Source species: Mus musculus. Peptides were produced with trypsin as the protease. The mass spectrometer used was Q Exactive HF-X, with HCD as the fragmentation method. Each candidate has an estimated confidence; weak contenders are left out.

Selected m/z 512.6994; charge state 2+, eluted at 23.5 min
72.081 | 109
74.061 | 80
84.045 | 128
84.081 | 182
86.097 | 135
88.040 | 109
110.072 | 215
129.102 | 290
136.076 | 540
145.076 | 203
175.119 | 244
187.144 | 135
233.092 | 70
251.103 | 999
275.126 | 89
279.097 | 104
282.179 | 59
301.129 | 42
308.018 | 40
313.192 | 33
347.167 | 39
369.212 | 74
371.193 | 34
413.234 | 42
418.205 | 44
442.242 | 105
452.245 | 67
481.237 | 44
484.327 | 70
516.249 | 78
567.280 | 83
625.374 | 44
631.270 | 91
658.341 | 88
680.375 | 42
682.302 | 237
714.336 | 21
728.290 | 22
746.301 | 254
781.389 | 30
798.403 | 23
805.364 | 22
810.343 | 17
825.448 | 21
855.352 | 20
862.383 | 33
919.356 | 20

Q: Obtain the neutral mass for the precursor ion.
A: In daltons, 1023.384, from (m/z − 1.00728) × 2.

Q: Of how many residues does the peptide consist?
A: Residue count: 8.

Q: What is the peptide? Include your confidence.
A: DYDDM(+15.99)SPR(+10.01)
Chance of being right: 99%
Other possibilities: none found

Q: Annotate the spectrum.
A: a(2) at 251.103, immonium Y at 136.076, y(6) at 746.301, y(6)-CH4SO at 682.302, a(1) at 88.040, b(2) at 279.097, y(5) at 631.270, y(4) at 516.249, y(3) at 369.212, y(2) at 282.179, y(6)-H2O at 728.290

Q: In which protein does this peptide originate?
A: Heterogeneous nuclear ribonucleoprotein K (Hnrnpk, P61979), residues 279 to 286.